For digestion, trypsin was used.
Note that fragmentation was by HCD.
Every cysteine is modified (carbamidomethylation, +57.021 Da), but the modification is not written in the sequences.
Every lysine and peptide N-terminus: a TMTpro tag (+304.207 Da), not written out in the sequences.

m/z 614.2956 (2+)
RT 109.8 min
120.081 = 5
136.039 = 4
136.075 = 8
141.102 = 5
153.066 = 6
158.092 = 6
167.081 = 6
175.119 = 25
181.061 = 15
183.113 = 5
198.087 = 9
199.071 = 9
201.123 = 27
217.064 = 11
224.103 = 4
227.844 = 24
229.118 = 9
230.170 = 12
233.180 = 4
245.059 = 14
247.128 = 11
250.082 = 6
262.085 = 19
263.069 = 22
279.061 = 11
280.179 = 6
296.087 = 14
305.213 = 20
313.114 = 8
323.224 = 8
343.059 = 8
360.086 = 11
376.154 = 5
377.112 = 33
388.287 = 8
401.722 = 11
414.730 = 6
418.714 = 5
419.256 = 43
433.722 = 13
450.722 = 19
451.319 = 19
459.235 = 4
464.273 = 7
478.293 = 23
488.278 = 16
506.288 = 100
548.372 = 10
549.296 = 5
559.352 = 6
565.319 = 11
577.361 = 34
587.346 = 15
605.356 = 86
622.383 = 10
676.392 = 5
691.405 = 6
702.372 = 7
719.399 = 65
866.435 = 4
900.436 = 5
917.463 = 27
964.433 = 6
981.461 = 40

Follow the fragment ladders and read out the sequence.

In neutral form, the 2+ precursor at m/z 614.2956 has a mass of 1226.577 Da.

Reading from the N-terminal end, the b series starts at a proton (1.007):
b1 419.256: +418.249 = N with the terminal +304.21
b2 506.288: +87.032 = S
b3 605.356: +99.068 = V
b4 719.399: +114.043 = N
b5 866.435: +147.036 = M(+15.99)
b6 981.461: +115.026 = D
The whole peptide (MH+ - H2O) lies 228.11 above the last b ion, matching possibly D + L/I, or E + V, or M + P

Sequence with mass gaps: NSVNM[Oxidation]D{228.11}.

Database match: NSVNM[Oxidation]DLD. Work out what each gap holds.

228.11 Da is LD, whose residues add up to 228.111.
Total: 1226.577 Da calculated, 1226.577 Da from the precursor.

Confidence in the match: 99%
Fragment matches:
- 247.128: y_2
- 419.256: b_1
- 506.288: b_2
- 605.356: b_3
- 719.399: b_4
- 866.435: b_5
- 981.461: b_6
- 229.118: y_2-H2O
- 488.278: b_2-H2O
- 587.346: b_3-H2O
- 702.372: b_4-NH3
- 917.463: b_6-CH4SO
- 964.433: b_6-NH3
- 478.293: a_2
- 577.361: a_3
- 691.405: a_4
- 262.085: internal NM[Oxidation]
- 263.069: internal M[Oxidation]D
- 376.154: internal M[Oxidation]DL
- 377.112: internal NM[Oxidation]D
- 305.213: intact tag